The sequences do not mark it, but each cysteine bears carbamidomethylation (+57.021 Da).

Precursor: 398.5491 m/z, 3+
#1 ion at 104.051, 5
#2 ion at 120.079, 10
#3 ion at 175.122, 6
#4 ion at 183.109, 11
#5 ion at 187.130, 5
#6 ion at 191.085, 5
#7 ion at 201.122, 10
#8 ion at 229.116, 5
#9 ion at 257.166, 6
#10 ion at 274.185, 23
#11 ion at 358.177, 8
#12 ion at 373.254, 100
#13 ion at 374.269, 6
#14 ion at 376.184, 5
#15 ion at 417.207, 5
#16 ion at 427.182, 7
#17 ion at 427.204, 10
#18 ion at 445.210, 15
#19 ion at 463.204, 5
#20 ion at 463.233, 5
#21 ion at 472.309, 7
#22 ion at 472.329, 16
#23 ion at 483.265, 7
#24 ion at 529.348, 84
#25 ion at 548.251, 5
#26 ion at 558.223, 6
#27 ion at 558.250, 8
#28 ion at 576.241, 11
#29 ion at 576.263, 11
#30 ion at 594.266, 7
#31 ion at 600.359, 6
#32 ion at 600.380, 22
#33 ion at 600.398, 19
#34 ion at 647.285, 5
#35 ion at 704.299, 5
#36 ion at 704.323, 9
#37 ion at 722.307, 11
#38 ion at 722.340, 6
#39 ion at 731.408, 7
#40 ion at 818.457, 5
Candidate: EVFSMAGVVVR, very strong, 99%
Modifications: none
Molecular formula: C53H88N14O15S
Backbone bonds with an ion: 8 of 10
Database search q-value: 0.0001
Source protein: Heterogeneous nuclear ribonucleoprotein M (HNRNPM, P52272)
Taxon: Homo sapiens
Order not fixed by the main ion series: E1-V2, S4-M5
Fragment assignments:
104.051 imm(M)
120.079 imm(F)
175.122 y1
187.130 y3^2
201.122 a2
229.116 b2
257.166 y2-17
274.185 y2
358.177 b3-18
373.254 y3
376.184 b3
445.210 b4-18
472.329 y4
483.265 y9^2
529.348 y5
576.241 b5-18
594.266 b5
600.380 y6
647.285 b6-18
704.299 b7-18
722.307 b7
818.457 y8

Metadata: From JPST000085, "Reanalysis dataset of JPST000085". The biological source of the sample is Homo sapiens. Deep single-shot proteome profiling of a human induced pluripotent stem cell line using a two-meter monolithic silica C18 capillary column without prefractionation. There are no experimental groups; runs appear to be repeated analyses of three samples. iPSC (585A1) protein digest analysed without prefractionation on a 2-m monolithic silica C18 capillary column, TripleTOF 5600; searched with ProteinPilot, X!Tandem and Comet against UniProt/Swiss-Prot human, 1% FDR. The sample: strain: 585A1 induced pluripotent stem cell line; material: cells. Digested with trypsin. Acquired on TripleTOF 5600.